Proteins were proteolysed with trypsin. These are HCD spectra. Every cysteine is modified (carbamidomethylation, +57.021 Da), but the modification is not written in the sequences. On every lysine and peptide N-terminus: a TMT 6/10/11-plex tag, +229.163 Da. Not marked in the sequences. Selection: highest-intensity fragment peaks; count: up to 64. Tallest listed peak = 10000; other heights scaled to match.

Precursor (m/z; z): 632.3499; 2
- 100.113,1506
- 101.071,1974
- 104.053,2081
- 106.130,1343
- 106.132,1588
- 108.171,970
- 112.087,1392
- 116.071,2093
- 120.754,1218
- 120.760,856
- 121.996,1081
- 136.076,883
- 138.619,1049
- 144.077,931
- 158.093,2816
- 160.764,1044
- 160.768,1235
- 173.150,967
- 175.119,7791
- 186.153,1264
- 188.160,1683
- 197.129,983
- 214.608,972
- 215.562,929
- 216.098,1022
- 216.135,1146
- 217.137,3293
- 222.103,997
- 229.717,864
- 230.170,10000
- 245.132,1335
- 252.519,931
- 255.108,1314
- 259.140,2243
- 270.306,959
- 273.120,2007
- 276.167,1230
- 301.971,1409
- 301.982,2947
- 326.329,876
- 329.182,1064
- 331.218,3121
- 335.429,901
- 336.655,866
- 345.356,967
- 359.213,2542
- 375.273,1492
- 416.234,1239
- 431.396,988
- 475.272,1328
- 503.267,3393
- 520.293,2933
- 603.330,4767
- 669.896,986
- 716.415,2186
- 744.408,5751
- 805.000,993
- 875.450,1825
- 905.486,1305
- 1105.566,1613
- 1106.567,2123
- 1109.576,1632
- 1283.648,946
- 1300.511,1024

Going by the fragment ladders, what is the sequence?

The 2+ precursor ion, m/z 632.3499, has neutral mass 1262.685 Da.

y ions read from the C-terminal end; the starting point is water plus a proton (19.018):
y1 175.119: +156.101 = R
y2 276.167: +101.048 = T
y4 520.293: +244.126 = maybe F + P, or L/I + M; order not shown
y ion 905.486: +385.193 = an unassigned stretch
Between the last y ion and the whole peptide (MH+): 358.21 = E with the terminal +229.16

b ions read from the N-terminal end; the starting point is a proton (1.007):
b1 359.213: +358.206 = E with the terminal +229.16
b2 416.234: +57.021 = G
b3 503.267: +87.033 = S
b5 744.408: +241.141 = maybe L/I + Q; order not shown
b6 875.450: +131.042 = M
Going from the last b ion to the whole peptide (MH+ minus water): 370.23 = an unassigned stretch

b 875.450 plus y 276.167 differs from the neutral mass plus two protons by 113.08 = L/I

Combined: EGS(241.141 Da)MLTR. These steps give only the mass of each gap. Each L may be isoleucine.

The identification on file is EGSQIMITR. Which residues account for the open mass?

- QI: calculated 241.143, observed 241.141
Total: 1262.686 Da calculated, 1262.685 Da from the precursor.

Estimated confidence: 0.99
Peak annotations: y1 +R 175.119; y2 +T 276.167; y4 +MI 520.293; y8 905.486; b1 +E 359.213; b2 +G 416.234; b3 +S 503.267; b5 +QI 744.408; b6 +M 875.450; y1-NH3 158.093; y2-NH3 259.140; a1 331.218; a3 475.272; a5 716.415; internal GSQ-H2O 255.108; internal GSQ 273.120; internal SQI 329.182; immonium Q 101.071; immonium M 104.053; immonium R-NH3 112.087; whole tag 230.170